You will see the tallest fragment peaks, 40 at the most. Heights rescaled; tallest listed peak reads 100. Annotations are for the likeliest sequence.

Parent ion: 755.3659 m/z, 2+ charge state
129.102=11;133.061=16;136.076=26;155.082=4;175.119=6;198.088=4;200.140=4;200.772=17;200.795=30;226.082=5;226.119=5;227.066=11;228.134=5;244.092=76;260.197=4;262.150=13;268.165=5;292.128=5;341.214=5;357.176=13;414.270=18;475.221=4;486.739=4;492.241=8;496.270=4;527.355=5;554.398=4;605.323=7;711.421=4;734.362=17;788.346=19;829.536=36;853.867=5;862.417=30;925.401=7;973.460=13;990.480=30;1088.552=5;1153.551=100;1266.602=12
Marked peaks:
  136.076 immonium Y
  175.119 y1
  226.082 b2-H2O
  227.066 b2-NH3
  244.092 b2
  262.150 y2
  292.128 int. YQ
  357.176 b3
  475.221 y4-NH3
  486.739 y8-H2O++
  492.241 y4
  605.323 y5
  734.362 y6
  862.417 y7
  973.460 y8-NH3
  990.480 y8
  1153.551 y9
Likeliest peptide: DQIYQQELTESR, 99%
Error: +4.3 ppm | Share of listed intensity explained: 62% | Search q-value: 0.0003 | From protein: Lamin-C isoform X1 (LOC413222, A0A7M7IPV2) | Residues: 222-233 | Species: Apis mellifera | Neutral mass: 1508.717 Da | Order not shown by the fragments: D1-Q2, T9-E10

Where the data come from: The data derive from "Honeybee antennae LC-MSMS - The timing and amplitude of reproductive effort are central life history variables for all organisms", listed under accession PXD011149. The sample under study is from Apis mellifera. The enzyme used for digestion was trypsin. Acquisition was done on Q Exactive.